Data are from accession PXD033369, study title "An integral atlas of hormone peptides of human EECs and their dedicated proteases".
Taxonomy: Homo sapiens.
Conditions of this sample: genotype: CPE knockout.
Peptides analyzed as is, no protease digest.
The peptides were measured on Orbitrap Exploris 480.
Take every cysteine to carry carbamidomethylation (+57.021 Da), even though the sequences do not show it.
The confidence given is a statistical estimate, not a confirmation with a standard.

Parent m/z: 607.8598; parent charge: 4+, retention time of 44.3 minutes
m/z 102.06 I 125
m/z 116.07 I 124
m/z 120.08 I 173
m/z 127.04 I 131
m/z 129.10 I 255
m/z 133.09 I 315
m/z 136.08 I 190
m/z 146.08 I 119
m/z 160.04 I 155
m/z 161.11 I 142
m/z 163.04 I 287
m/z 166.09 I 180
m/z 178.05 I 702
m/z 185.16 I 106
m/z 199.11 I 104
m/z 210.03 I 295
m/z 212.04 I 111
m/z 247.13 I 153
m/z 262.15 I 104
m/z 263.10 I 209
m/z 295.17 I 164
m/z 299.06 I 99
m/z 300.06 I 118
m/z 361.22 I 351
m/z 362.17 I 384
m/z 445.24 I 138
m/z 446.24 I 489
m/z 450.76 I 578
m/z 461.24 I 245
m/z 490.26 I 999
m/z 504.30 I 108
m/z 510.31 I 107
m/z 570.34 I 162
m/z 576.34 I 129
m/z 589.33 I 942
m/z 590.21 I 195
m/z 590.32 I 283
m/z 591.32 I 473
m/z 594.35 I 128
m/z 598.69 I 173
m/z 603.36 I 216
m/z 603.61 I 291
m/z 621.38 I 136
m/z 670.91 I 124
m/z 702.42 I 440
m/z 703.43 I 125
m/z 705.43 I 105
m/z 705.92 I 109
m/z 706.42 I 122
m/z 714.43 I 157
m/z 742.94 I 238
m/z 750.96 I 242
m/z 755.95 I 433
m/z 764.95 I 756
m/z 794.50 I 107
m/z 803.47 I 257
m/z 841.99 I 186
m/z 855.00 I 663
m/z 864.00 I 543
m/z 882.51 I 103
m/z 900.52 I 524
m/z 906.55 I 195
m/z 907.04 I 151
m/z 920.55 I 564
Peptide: IVRYTRKVPQVSTPTLVEVSR
Estimated probability: 99%
Modified residues: none
Elemental formula: C108H186N32O31
Calculated monoisotopic mass: 2427.3962 Da
Error: +5.7 ppm
Bond coverage: 10 of 20
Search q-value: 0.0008
Protein's organism: Bos taurus
Neutral mass: 2427.410 Da
Order not shown by the fragments: I1-Q10, S20-R21
Interpreted peaks: 262.15 -> y2; 361.22 -> y3; 490.26 -> y4; 589.33 -> y5; 295.17 -> y5^2; 702.42 -> y6; 803.47 -> y7; 900.52 -> y8; 450.76 -> y8^2; 621.38 -> b10^2; 670.91 -> b11^2; 714.43 -> b12^2; 764.95 -> b13^2; 510.31 -> b13^3; 864.00 -> b15^2; 576.34 -> b15^3; 920.55 -> b16^2; 882.51 -> y8-18; 705.92 -> b12-17^2; 755.95 -> b13-18^2; 855.00 -> b15-18^2; 185.16 -> a2; 603.36 -> precursor-18^4; 199.11 -> internal-TP; 102.06 -> immonium E; 136.08 -> immonium Y; 603.61 -> precursor-18^4 M+1; 706.42 -> b12-17^2 M+1